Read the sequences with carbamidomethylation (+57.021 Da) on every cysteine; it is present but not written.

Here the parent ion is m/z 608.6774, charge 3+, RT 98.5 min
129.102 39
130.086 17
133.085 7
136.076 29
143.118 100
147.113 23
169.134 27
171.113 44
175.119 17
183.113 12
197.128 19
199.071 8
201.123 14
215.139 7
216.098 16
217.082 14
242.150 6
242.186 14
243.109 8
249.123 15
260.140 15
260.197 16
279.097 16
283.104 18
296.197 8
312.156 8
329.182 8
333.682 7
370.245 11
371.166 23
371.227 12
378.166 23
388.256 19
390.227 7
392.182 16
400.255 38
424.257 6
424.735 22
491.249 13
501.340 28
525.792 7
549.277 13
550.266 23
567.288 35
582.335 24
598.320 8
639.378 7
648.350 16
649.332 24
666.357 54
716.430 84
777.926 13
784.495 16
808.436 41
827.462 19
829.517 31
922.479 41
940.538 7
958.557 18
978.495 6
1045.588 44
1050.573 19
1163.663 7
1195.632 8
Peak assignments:
* 129.10 = y1-H2O+
* 130.09 = y1-NH3+
* 147.11 = y1+
* 169.13 = internal-PV-CO
* 183.11 = internal-LS-H2O
* 197.13 = internal-PV
* 199.07 = internal-SE-H2O
* 201.12 = internal-LS
* 216.10 = internal-SQ
* 217.08 = internal-SE
* 242.15 = internal-QI
* 242.19 = y2-H2O+
* 243.11 = b2+
* 260.20 = y2+
* 283.10 = b3-NH3+
* 296.20 = internal-PVV
* 329.18 = internal-LSQ
* 370.25 = y3-H2O+
* 371.17 = b4+
* 371.23 = y3-NH3+
* 388.26 = y3+
* 501.34 = y4+
* 549.28 = b6-H2O+
* 550.27 = b6-NH3+
* 567.29 = b6+
* 648.35 = b7-H2O+
* 649.33 = b7-NH3+
* 666.36 = b7+
* 716.43 = y6+
* 829.52 = y7+
* 940.54 = y8-H2O+
* 958.56 = y8+
* 978.50 = b10-NH3+
* 1045.59 = y9+
* 1195.63 = b12+
Potential peptides:
  QNGAPVVLSELSQIQLK: very high, 99%
PTMs: none; Theoretical neutral mass: 1823.0153 Da; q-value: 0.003; From protein: Protein TraG (traG, P33790); Location: 387-403; Taxon: Escherichia coli

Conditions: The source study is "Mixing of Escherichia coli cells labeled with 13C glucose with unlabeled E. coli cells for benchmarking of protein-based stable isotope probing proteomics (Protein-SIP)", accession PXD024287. The sample originates from Escherichia coli. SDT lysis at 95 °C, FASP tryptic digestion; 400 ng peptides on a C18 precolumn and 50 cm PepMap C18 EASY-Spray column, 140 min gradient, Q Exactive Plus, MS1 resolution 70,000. Recorded for this sample: strain: K-12; material: cell pellet; medium: M9 minimal medium with glucose. The digest was prepared with trypsin. Acquired on Q Exactive Plus with HCD.